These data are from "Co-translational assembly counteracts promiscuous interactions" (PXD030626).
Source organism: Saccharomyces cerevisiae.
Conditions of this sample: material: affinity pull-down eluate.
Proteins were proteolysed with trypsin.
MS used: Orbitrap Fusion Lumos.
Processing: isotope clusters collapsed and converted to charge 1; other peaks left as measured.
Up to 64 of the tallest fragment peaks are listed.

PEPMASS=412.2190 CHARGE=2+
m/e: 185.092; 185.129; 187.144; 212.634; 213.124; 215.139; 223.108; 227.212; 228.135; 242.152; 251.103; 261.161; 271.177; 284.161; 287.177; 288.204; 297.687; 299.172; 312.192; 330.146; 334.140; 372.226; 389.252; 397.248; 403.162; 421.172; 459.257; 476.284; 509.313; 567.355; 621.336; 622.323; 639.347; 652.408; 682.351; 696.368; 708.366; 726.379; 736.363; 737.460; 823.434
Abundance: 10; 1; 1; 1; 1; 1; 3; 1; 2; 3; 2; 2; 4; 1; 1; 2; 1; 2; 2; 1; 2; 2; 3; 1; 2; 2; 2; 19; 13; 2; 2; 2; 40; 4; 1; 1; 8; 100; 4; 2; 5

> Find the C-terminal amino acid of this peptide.
The residue is arginine (R).

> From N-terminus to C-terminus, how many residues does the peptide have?
7 residues long.

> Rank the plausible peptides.
PSYSTIR
P(correct): 99%

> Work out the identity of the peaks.
185.09,b2
187.14,int(TI-CO)
215.14,int(TI)
223.11,int(SY-CO)
251.10,int(SY)
271.18,y2-NH3
288.20,y2
330.15,b3-H2O
372.23,y3-NH3
389.25,y3
459.26,y4-NH3
476.28,y4
621.34,y5-H2O
622.32,y5-NH3
639.35,y5
708.37,y6-H2O
726.38,y6
823.43,prec

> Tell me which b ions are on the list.
b2.

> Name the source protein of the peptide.
Large ribosomal subunit protein uL30A (RPL7A, P05737), residues 139 to 145; number of other genes with the same peptide: 1.

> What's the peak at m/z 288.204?
It is y2 at m/z 288.204: the last 2 residues (IR), charge 1+.